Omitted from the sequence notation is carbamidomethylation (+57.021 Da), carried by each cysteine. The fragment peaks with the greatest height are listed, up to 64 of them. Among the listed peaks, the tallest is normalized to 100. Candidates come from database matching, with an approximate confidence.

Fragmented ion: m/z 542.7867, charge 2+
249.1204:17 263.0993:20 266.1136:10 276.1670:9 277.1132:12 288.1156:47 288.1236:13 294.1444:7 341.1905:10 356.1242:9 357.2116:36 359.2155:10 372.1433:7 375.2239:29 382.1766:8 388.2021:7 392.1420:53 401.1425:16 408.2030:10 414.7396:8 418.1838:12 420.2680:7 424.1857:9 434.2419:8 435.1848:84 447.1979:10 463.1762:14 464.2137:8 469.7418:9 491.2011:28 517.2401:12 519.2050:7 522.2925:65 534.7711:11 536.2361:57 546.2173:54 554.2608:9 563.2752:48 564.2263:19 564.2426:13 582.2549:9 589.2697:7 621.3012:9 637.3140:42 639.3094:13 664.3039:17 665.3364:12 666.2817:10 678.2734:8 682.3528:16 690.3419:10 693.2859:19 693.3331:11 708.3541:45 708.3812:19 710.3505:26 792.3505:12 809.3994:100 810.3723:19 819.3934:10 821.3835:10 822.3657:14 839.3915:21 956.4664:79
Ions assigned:
mz,ion
375.2239,y3 +EVK
522.2925,y4 +F
637.3140,y5 +D
708.3541,y6 +A
809.3994,y7 +T
956.4664,y8 +F
276.1670,b2 +KF
563.2752,b5 +TAD
710.3505,b6 +F
839.3915,b7 +E
469.7418,b8^2 +V
357.2116,y3-H2O
690.3419,y6-H2O
693.3331,b6-NH3
821.3835,b7-H2O
822.3657,b7-NH3
682.3528,a6
249.1204,internal-FT
263.0993,internal-DF
288.1156,internal-TAD
392.1420,internal-DFE
435.1848,internal-FTAD
What it could be: {"KFTADFEVK": "99%"}
Monoisotopic mass: 1083.5601 Da; Matched intensity: 58%; Backbone bonds with an ion: 8 of 8; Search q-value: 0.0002

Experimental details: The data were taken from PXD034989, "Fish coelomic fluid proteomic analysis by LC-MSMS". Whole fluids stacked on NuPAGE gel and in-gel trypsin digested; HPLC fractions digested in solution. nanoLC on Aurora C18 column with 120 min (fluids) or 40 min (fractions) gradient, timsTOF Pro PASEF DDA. Enzyme used for proteolysis: trypsin. Acquired on timsTOF Pro.